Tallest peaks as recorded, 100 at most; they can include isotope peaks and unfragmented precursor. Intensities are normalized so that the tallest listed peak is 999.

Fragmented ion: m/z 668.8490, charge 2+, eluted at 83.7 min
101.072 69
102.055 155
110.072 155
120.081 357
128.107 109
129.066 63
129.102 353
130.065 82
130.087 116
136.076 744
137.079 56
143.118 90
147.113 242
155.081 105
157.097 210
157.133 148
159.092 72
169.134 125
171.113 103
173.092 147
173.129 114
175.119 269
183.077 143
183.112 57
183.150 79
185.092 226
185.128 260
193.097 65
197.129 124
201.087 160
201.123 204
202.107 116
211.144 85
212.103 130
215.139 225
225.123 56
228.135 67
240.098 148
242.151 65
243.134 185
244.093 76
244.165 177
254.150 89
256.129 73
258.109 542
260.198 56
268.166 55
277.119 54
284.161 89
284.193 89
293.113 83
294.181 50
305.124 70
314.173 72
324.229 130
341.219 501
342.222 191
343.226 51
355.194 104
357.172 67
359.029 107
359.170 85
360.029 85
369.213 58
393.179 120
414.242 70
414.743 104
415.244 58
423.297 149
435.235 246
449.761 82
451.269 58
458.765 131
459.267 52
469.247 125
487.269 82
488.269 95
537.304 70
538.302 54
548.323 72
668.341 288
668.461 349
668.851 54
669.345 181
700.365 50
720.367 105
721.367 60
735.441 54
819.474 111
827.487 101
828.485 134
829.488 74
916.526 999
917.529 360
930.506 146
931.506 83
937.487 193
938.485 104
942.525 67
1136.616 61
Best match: (ac)-SAGYPGTLIPYR - fair
Measured neutral mass: 1335.683 Da
Fragment annotation:
y1 +R 175.12
y3 +PY 435.24
y4 +I 548.32
y7 +GTL 819.47
y8 +P 916.53
y8^2 458.77
y10 +GY 1136.62
b2 +(ac)-SA 201.09
b3 +G 258.11
y8-18^2 449.76
b2-18 183.08
b3-18 240.10
a1 102.06
a2 173.09
precursor^2 668.85
PGT internal 256.13
LIP internal 324.23
PGTL internal 369.21
immonium Y 136.08
immonium Y isotope 137.08
y8^2 isotope 459.27
y8 isotope 917.53

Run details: Sample from Mus musculus. Sample conditions: strain: C57BL/6; material: jejunum enterocytes. Proteolysis was carried out with trypsin. Precursors were fragmented using HCD.